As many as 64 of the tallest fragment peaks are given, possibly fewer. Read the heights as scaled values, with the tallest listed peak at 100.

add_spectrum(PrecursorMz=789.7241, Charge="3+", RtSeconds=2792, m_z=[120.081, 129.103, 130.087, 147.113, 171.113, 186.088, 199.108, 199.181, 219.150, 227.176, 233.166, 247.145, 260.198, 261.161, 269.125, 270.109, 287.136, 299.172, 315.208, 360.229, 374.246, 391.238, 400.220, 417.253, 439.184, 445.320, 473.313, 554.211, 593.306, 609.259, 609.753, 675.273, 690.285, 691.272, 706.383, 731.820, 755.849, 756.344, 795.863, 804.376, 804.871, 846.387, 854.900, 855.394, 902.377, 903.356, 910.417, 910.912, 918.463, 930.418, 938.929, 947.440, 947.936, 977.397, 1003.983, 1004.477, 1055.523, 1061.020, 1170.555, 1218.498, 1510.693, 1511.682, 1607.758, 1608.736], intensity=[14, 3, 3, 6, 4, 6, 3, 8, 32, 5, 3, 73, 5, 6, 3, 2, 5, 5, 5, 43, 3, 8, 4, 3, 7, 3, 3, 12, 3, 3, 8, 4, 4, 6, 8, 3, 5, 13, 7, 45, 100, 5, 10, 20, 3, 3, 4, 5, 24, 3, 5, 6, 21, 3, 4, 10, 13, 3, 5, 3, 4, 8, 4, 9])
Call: VFLLGQTPPEDN(+0.98)HPDLSDMLK
P(correct): 99%
Other contenders: nothing close
PTMs: deamidation on N12
Molecular formula: C105H163N25O35S
Monoisotopic mass: 2366.1464 Da
Backbone bonds with an ion: 14 of 20
Protein: N-acetyllactosaminide beta-1,3-N-acetylglucosaminyltransferase 2 (B3GNT2, Q9NY97)
Measured neutral mass: 2366.150 Da
Peaks accounted for:
120.081	imm F
129.103	y1-18
130.087	y1-17
147.113	y1
171.113	int(LG)
186.088	int(GQ)
199.108	int(TP)
199.181	int(LL-28)
219.150	a2
227.176	int(LL)
233.166	int(FL-28)
247.145	b2
260.198	y2
261.161	int(FL)
269.125	int(GQT-18)
287.136	int(GQT)
299.172	int(LGQ)
360.229	b3
374.246	int(FLL)
391.238	y3
400.220	int(LGQT)
439.184	int(PPED)
445.320	a4
473.313	b4
554.211	int(PPEDN(+0.98))
593.306	y5
691.272	int(PPEDN(+0.98)H)
706.383	y6
756.344	y13(2+)
795.863	y14-18(2+)
804.376	y7-17
804.871	y14(2+)
846.387	y15-18(2+)
855.394	y15(2+)
910.417	y16-18(2+)
910.912	y16-17(2+)
918.463	y8
938.929	y17-18(2+)
947.936	y17(2+)
1004.477	y18(2+)
1055.523	y9
1061.020	y19(2+)
1170.555	y10
1511.682	y13
1608.736	y14

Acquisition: Taxonomy: Homo sapiens. Proteins were proteolysed with trypsin. The spectra were recorded with HCD fragmentation.